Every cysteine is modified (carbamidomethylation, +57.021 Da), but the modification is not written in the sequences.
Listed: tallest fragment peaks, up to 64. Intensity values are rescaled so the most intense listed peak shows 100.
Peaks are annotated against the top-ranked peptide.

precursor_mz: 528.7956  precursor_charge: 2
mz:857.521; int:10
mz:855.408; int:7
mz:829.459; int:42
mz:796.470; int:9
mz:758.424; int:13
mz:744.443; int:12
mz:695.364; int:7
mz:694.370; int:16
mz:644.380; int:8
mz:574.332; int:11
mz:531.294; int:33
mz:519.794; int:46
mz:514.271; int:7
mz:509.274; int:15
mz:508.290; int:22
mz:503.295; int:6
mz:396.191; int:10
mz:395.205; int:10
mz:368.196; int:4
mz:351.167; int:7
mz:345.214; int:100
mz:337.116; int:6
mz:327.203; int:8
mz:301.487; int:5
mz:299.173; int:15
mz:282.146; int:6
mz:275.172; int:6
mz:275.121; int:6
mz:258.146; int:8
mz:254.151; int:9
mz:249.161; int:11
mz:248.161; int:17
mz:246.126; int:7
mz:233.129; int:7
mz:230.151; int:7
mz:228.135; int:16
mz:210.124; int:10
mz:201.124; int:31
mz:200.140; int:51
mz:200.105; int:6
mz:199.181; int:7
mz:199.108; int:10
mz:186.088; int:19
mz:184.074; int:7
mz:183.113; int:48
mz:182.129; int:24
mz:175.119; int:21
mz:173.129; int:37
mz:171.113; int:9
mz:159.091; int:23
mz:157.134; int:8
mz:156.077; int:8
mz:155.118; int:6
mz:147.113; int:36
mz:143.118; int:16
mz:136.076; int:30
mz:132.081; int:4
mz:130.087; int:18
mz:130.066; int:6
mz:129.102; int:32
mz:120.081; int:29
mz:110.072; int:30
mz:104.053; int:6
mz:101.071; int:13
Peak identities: 101.071 (a1), 129.102 (y1-18), 130.087 (y1-17), 143.118 (VA-28 internal), 147.113 (y1), 159.091 (immonium W), 171.113 (VA internal), 186.088 (AN internal), 199.108 (PT internal), 200.140 (a2), 210.124 (b2-18), 228.135 (b2), 230.151 (y2-18), 248.161 (y2), 282.146 (b3-17), 299.173 (b3), 327.203 (y3-18), 345.214 (y3), 395.205 (b4-18), 396.191 (b4-17), 508.290 (b5-18), 509.274 (b5-17), 514.271 (y4-17), 519.794 (parent-18(2+)), 531.294 (y4), 644.380 (y5), 694.370 (b6-18), 758.424 (y6), 829.459 (y7)
Match: QVANIWPTK, probability 99%
Mods: none
Theoretical neutral mass: 1055.5764 Da
Precursor mass error: +0.3 ppm
Explained intensity: 59%
Backbone bonds with an ion: 7 of 8
Species: Gallus gallus

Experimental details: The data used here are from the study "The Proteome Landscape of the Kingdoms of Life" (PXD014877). Sample conditions: organism: Gallus gallus; fraction: high-pH fraction 7. Protease: trypsin. MS instrument: Q Exactive | fragmentation: HCD.